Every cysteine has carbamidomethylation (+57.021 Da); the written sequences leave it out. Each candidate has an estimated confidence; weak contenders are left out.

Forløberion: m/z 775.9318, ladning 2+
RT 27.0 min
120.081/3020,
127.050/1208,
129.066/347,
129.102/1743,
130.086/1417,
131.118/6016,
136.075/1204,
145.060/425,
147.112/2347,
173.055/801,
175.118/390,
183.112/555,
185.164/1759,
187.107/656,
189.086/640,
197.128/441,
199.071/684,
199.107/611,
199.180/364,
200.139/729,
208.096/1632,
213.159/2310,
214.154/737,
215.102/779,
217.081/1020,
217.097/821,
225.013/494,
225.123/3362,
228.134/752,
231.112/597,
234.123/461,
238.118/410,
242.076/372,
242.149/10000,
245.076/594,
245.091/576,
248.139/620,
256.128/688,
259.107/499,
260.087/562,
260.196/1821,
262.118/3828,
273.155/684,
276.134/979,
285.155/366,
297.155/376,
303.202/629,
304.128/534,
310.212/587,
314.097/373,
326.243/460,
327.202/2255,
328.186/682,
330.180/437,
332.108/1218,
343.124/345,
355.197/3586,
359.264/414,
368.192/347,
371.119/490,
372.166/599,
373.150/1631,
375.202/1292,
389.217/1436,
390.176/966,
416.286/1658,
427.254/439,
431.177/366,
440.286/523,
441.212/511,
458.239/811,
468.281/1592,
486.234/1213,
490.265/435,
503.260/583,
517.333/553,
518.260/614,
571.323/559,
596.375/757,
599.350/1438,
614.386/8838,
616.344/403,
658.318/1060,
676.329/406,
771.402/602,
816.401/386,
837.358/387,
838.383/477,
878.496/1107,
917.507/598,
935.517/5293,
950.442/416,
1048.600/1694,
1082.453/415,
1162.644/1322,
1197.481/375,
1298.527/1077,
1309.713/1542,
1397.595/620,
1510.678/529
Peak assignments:
147.11 y1
260.20 y2
359.26 y3
416.29 y4
517.33 y5
614.39 y6
878.50 y8
935.52 y9
1048.60 y10
1162.64 y11
1309.71 y12
242.15 b2
389.22 b3
503.26 b4
616.34 b5
129.10 y1-H2O
130.09 y1-NH3
596.38 y6-H2O
917.51 y9-H2O
225.12 b2-NH3
486.23 b4-NH3
214.15 a2
185.16 int VI-CO
199.11 int PT
200.14 int NL-CO
213.16 int VI
228.13 int NL
234.12 int FN-CO
238.12 int PTG-H2O
248.14 int QF-CO
256.13 int PTG
262.12 int FN
276.13 int QF
285.16 int NLG
355.20 int PTGV
375.20 int FNL
390.18 int QFN
468.28 int PTGVI
120.08 Imm-F
136.08 Imm-Y
Best match: LQFNLGTYPTGVIK
Match confidence: 0.99
Modified residues: none | Chemical formula: C73H115N17O20 | Mass error: -0.9 ppm | Precursor neutral mass: 1549.849 Da | Stretches of unproven order: L1-Q2, T7-Y8

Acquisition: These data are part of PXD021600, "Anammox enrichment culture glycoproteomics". Organisms in this study: Candidatus Kuenenia stuttgartensis and Candidatus Brocadia sapporoensis. Sample details: material: enrichment culture biomass. The sample was digested using trypsin. Instrument used: Q Exactive. Fragmentation used: HCD.